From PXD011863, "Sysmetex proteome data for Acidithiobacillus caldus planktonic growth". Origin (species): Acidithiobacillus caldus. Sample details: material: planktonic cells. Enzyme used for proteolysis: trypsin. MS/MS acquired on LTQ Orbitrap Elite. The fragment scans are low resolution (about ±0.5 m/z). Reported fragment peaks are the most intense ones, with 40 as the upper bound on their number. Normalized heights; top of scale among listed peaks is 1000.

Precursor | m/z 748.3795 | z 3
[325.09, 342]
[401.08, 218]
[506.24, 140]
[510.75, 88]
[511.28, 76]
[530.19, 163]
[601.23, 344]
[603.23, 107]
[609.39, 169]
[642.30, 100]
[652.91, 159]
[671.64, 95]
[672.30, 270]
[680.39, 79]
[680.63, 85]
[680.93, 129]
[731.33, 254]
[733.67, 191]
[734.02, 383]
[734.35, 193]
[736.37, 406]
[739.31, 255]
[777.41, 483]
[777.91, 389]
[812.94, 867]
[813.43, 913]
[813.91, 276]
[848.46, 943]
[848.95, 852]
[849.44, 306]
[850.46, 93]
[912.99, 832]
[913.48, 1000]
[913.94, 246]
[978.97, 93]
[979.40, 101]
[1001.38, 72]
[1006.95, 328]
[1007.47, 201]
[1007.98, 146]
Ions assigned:
y17(2+)	913.48
y15(2+) or b16(2+)	812.94
y16(2+)	848.95
y14(2+)	777.41
b6-H2O or y5-H2O	601.23
y19(2+)	1006.95
b7-H2O	672.30
y6-NH3	739.31
b4-H2O	401.08
y17(3+)	609.39
b5-H2O	530.19
y18(3+)	652.91
y4	506.24
y11(2+)	642.30
y18(2+)	978.97
b14(2+)	680.63
Candidate sequences:
- ETGMEAAASLADLVQHLPHPR	90%
Mods: none
Molecular formula: C96H155N29O31S
Share of listed intensity explained: 45%
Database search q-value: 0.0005
Species: Acidithiobacillus caldus
Precursor neutral mass: 2242.117 Da
Order not shown by the fragments: E1-T2, A8-L10, A11-V14, Q15-L17, P18-R21